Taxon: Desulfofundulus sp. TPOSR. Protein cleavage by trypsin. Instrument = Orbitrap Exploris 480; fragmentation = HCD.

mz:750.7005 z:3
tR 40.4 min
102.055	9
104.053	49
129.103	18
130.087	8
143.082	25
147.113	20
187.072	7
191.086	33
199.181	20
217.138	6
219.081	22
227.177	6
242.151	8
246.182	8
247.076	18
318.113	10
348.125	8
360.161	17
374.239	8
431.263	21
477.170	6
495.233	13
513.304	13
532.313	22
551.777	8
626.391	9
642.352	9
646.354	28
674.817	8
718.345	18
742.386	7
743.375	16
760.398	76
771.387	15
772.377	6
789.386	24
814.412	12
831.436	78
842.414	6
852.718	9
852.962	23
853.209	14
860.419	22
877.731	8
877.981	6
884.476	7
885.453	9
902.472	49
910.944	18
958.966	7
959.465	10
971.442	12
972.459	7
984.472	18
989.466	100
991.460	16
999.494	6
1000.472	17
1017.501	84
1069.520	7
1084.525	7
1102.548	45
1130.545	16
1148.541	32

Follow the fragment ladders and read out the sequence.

The precursor at m/z 750.7005 with charge 3+ has a neutral mass of 2249.080 Da.

In the y series, reading runs from the C-terminus and begins at water plus a proton (19.018):
y1 147.113: +128.095 = K
y2 246.182: +99.069 = V
y 374.239: +128.057 = a gap (could be Q, or A + G, in either order)
y 431.263: +57.024 = G
y 532.313: +101.050 = T
y 646.354: +114.041 = N
y 760.398: +114.044 = N
y 831.436: +71.038 = A
y 902.472: +71.036 = A
y 1017.501: +115.029 = D
y 1148.541: +131.040 = M
Intact peptide (MH+) less the final y ion: 1101.55 = an unresolved gap

b ladder from the N-terminus, baseline proton = 1.007:
b2 219.081: +218.074 = a gap (could be A + M(+15.99), or M + S, in either order)
b3 348.125: +129.044 = E
b4 477.170: +129.045 = E
b6 718.345: +241.175 = a gap (could be K + L/I, in either order)
b7 789.386: +71.041 = A
b8 860.419: +71.033 = A
b9 989.466: +129.047 = E
b10 1102.548: +113.082 = L/I

These steps get as far as [218.074]EE[241.175]AAELMDAANNTG[128.057]VK, leaving the gaps open. Mass does not tell L from I, so L stands for either.

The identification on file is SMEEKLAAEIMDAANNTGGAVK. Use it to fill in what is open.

Gap 218.074 -> SM (218.073)
Gap 241.175 -> KL (241.179)
Gap 128.057 -> GA (128.059)
Its calculated mass is 2249.067 Da, and the precursor gives 2249.080.

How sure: confident
Peaks accounted for: 147.11 -> y1; 246.18 -> y2; 374.24 -> y4; 431.26 -> y5; 532.31 -> y6; 646.35 -> y7; 760.40 -> y8; 831.44 -> y9; 902.47 -> y10; 1017.50 -> y11; 1148.54 -> y12; 219.08 -> b2; 348.13 -> b3; 477.17 -> b4; 718.35 -> b6; 789.39 -> b7; 860.42 -> b8; 989.47 -> b9; 495.23 -> b9²⁺; 1102.55 -> b10; 551.78 -> b10²⁺; 674.82 -> b12²⁺; 129.10 -> y1-H2O; 130.09 -> y1-NH3; 742.39 -> y8-H2O; 743.38 -> y8-NH3; 814.41 -> y9-NH3; 885.45 -> y10-NH3; 999.49 -> y11-H2O; 1000.47 -> y11-NH3; 842.41 -> b8-H2O; 191.09 -> a2; 143.08 -> internal AA; 187.07 -> internal DA; 247.08 -> internal MD; 318.11 -> internal MDA; 360.16 -> internal IMD; 102.06 -> Imm-E; 104.05 -> Imm-M